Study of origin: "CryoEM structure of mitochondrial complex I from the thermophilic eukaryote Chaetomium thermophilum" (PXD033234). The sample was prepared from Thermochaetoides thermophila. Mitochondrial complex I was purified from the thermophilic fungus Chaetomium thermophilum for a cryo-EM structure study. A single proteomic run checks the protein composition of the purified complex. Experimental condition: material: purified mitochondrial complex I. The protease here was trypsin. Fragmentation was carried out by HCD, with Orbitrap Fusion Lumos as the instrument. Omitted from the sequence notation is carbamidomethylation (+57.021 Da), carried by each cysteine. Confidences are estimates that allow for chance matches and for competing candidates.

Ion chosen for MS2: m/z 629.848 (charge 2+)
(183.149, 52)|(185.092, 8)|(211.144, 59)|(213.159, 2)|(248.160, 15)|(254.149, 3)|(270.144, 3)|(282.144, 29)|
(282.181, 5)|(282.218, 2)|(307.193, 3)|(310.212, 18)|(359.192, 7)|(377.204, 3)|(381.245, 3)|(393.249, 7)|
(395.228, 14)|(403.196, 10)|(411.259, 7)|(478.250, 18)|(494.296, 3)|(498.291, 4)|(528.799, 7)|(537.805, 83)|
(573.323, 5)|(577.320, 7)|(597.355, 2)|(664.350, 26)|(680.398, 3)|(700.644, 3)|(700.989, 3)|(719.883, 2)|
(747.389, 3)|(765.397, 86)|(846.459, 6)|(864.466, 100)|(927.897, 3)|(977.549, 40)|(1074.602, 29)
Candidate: (ac)-AAPLVTSVTETK (high, 99%)
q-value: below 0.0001; Source protein: RuvB-like helicase (CTHT_0006170, G0RYC2); Protein positions: 2-13; Precursor neutral mass: 1257.681 Da
Matched peaks: int PL-CO 183.149; b2 185.092; int PL 211.144; int LV 213.159; y2 248.160; a3 254.149; b3 282.144; int APL 282.181; int PLV 310.212; y3-H2O 359.192; y3 377.204; b4 395.228; int PLVT 411.259; y4 478.250; b5 494.296; int PLVTS 498.291; y10-H2O²⁺ 528.799; y10²⁺ 537.805; y11²⁺ 573.323; y5 577.320; y6 664.350; y7-H2O 747.389; y7 765.397; y8-H2O 846.459; y8 864.466; y9 977.549; y10 1074.602